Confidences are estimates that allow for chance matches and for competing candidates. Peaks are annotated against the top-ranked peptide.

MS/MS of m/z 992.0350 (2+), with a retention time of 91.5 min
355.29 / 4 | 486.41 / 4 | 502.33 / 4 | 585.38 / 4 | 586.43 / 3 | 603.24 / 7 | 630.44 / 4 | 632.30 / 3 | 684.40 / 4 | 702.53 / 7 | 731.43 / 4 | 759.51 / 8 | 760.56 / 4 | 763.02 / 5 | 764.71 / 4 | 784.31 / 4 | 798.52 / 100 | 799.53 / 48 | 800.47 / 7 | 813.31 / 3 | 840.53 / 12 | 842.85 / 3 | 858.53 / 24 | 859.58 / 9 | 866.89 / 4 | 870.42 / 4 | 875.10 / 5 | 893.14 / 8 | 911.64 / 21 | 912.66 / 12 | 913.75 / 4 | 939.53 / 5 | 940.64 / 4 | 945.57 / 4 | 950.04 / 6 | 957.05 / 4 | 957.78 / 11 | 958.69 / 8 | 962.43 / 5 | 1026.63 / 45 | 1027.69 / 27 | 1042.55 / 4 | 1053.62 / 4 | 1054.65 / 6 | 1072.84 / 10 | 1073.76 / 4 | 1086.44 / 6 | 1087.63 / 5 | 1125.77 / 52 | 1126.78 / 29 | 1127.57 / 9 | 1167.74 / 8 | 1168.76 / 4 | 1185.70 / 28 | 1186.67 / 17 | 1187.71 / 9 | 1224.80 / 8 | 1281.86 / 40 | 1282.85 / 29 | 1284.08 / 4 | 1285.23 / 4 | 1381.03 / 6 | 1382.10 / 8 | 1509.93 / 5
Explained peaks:
- y4, 502.33
- y5, 630.44
- y7, 798.52
- y8, 911.64
- y9, 1026.63
- y10, 1125.77
- y11, 1224.80
- y12, 1281.86
- y13, 1381.03
- y14, 1509.93
- y17++, 893.14
- b7, 702.53
- b8, 759.51
- b9, 858.53
- b10, 957.78
- b11, 1072.84
- b12, 1185.70
- b6-H2O, 585.38
- b9-H2O, 840.53
- b10-H2O, 939.53
- b11-H2O, 1054.65
- b12-H2O, 1167.74
- a8, 731.43
- b8 isotope, 760.56
- y7 isotope, 799.53
- b9 isotope, 859.58
- y8 isotope, 912.66
- b10 isotope, 958.69
- y9 isotope, 1027.69
- b11 isotope, 1073.76
- y10 isotope, 1126.78
- b12-H2O isotope, 1168.76
- b12 isotope, 1186.67
Rank 1: VVMGSEVGVVDIPAQDVLR
Probability: 99%
Mods: none
Chemical formula: C86H147N23O28S
Precursor mass error: +2.4 ppm
Matched intensity: 77%
Bond coverage: 11 of 18
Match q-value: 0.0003
Order taken from the database: M3-S5, P13-A14, D16-R19

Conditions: Species listed for the study: Triticum aestivum and [Pennisetum] glaucum subsp. monodii. Sample conditions: extract: total protein, SDS-PAGE pre-fractionated, in-gel tryptic digest. Digestion was done with trypsin. Fragment spectra were generated by CID and measured on LTQ Orbitrap Elite. Fragments were measured at unit resolution, so match them within 0.5 m/z.